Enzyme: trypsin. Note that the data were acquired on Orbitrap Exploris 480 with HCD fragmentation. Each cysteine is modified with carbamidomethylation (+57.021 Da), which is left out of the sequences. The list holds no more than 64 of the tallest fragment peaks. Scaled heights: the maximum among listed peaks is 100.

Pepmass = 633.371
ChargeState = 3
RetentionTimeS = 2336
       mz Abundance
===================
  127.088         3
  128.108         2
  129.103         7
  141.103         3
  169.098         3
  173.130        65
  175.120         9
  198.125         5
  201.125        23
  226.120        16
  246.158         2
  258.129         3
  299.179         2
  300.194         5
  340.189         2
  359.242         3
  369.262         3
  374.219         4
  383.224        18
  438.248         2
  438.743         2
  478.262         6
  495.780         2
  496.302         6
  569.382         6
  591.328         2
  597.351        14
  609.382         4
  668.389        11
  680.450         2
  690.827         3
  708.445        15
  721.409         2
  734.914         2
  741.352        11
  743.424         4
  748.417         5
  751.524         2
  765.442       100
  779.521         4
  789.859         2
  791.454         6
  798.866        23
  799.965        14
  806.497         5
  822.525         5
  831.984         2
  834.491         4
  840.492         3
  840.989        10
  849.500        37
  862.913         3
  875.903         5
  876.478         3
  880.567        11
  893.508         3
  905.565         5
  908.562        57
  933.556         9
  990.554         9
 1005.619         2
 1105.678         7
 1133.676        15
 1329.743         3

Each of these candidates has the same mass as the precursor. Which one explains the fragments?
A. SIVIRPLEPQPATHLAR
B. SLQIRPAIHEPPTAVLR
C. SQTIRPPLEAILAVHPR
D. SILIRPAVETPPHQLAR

Candidate A. Totals of matched b and y ions: 23 for A, 3 for B, 2 for C and 7 for D.

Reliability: 99%
Fragment assignments:
y7 765.44
a2 173.13
b8 908.56
y15++ 849.50
b2 201.13
y7++ 383.22
internal PQ 226.12
b10 1133.68
y14++ 799.97
y5 597.35
y6 668.39
a8 880.57
y15-NH3++ 840.99
y9 990.55
y1 175.12
a10 1105.68
y4 496.30
b5 569.38
y14-NH3++ 791.45
b3 300.19
internal PQ-CO 198.13
y7-NH3 748.42
y13++ 743.42
b7 779.52
y7-H2O++ 374.22
y15-H2O++ 840.49
y8 893.51
internal VIR 369.26
internal PA 169.10
internal PA-CO 141.10
y3 359.24
y12 1329.74
y8-NH3 876.48
a7 751.52
y9++ 495.78
y5++ 299.18
y13-NH3++ 734.91
b9 1005.62
internal PLE 340.19
y8-H2O++ 438.25
y2 246.16
internal PATHLA 591.33
y8-NH3++ 438.74